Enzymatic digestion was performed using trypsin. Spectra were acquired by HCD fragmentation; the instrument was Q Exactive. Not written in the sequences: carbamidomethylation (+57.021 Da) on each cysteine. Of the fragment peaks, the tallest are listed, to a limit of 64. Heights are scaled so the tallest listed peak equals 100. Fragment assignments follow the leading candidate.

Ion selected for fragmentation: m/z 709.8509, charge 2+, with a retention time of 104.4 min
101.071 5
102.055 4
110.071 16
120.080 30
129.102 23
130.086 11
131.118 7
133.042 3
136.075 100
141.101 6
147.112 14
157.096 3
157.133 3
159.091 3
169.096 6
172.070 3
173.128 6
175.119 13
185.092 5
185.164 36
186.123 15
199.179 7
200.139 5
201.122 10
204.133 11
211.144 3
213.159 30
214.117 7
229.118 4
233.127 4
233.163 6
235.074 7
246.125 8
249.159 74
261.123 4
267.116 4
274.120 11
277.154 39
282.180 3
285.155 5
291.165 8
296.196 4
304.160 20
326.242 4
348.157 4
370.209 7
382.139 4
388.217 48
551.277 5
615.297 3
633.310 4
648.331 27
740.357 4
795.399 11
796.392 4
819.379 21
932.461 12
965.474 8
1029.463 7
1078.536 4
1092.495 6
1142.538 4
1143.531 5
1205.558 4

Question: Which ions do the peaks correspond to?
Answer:
| m/z | ion |
|---|---|
| 147.112 | y1 |
| 204.133 | y2 |
| 291.165 | y3 |
| 388.217 | y4 |
| 551.277 | y5 |
| 648.331 | y6 |
| 795.399 | y7 |
| 1029.463 | y9 |
| 277.154 | b2 |
| 129.102 | y1-H2O |
| 130.086 | y1-NH3 |
| 186.123 | y2-H2O |
| 370.209 | y4-H2O |
| 965.474 | y9-CH4SO |
| 249.159 | a2 |
| 157.096 | internal-PS-CO |
| 173.128 | internal-LS-CO |
| 185.092 | internal-PS |
| 201.122 | internal-LS |
| 233.127 | internal-PY-CO |
| 235.074 | internal-SM(+15.99) |
| 261.123 | internal-PY |
| 348.157 | internal-LSM(+15.99) |
| 382.139 | internal-SM(+15.99)F |
| 120.080 | imm F |
| 136.075 | imm Y |

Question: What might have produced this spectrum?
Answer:
1) YLLSM(+15.99)FPYPSGK 95%

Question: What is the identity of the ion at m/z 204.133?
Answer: For m/z 204.133, the assignment is y2: the last 2 residues (GK), charge 1+.